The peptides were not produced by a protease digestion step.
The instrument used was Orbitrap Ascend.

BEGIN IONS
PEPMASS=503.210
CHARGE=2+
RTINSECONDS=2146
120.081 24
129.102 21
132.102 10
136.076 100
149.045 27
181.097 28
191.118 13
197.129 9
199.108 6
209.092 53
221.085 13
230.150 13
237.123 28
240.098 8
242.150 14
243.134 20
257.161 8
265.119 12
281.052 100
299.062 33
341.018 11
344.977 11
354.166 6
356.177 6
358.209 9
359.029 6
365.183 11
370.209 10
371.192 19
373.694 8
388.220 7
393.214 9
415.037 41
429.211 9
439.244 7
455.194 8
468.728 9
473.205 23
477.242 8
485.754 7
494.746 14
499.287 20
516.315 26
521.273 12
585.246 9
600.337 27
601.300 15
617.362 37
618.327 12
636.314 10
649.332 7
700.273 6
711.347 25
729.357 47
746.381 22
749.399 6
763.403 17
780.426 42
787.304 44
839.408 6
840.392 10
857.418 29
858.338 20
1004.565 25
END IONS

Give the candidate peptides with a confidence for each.
1) FASDCRGSY: 98%

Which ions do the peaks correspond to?
120.081 imm F; 136.076 imm Y; 191.118 a2; 585.246 y5; 700.273 y6; 787.304 y7; 858.338 y8